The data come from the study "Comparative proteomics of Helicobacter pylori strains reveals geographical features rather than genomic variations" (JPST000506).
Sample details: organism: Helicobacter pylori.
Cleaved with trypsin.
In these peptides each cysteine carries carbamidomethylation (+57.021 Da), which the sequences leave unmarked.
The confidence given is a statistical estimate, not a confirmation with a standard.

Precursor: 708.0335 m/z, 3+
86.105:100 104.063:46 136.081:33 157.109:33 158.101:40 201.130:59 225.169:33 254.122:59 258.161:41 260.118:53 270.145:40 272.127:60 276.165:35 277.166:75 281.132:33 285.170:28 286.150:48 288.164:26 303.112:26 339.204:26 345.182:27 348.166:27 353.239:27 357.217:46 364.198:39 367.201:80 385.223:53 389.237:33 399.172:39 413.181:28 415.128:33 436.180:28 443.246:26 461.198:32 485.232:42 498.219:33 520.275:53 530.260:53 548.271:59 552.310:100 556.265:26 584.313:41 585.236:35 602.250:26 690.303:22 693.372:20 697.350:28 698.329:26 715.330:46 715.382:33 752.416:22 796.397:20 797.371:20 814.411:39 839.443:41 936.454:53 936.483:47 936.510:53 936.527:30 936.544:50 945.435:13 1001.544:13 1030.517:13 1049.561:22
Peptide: no peptide assigned
Observed mass: 2121.079 Da